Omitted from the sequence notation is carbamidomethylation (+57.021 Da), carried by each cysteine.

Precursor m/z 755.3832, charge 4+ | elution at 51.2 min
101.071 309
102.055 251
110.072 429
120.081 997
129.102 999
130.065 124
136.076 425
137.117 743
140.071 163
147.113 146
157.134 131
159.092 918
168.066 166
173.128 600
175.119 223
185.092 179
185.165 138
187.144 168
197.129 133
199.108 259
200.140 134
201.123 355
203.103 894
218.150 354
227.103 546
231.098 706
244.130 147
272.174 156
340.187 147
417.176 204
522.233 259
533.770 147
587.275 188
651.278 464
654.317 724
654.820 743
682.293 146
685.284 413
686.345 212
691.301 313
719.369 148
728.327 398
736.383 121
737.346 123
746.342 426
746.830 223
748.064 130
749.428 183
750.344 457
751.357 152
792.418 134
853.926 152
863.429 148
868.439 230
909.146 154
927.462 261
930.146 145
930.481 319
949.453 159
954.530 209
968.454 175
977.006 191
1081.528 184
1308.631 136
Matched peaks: 175.119 -> y1+ +R; 522.233 -> y4+ +AM[+15.9949]E; 651.278 -> y5+ +E; 750.344 -> y6+ +V; 863.429 -> y7+ +I; 853.926 -> y15++; 927.462 -> y16++ +F; 977.006 -> y17++ +V; 930.146 -> y24+++; 231.098 -> b2+ +TE; 417.176 -> b3+ +W; 533.770 -> b9++; 719.369 -> b19+++; 587.275 -> y5-CH4SO+; 686.345 -> y6-CH4SO+; 949.453 -> b8-H2O+; 203.103 -> a2+; 102.055 -> imm. E; 110.072 -> imm. H; 120.081 -> imm. F; 159.092 -> imm. W; 930.481 -> y24+++ iso1
What it could be:
* TEWLDGKHVVFGKVKEGMNIVEAM[+15.9949]ER (90%)
Molecular formula: C133H212N36O40S2
Calculated monoisotopic mass: 3017.5103 Da
Precursor error: -2.2 ppm
Matched intensity: 40%
Protein: Peptidyl-prolyl cis-trans isomerase A (PPIA, P62937)
Taxon: Homo sapiens
Precursor neutral mass: 3017.504 Da
Residues whose order the peaks leave open: T1-E2, L4-V9, G12-N19, A23-E25

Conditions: In terms of species, the sample is from Homo sapiens. Conditions of this sample: material: cell lysate; method: SILAC, Q Exactive; silac pair: MCF-10A vs MCF-7. The protease used was trypsin. Precursor fragmentation: HCD.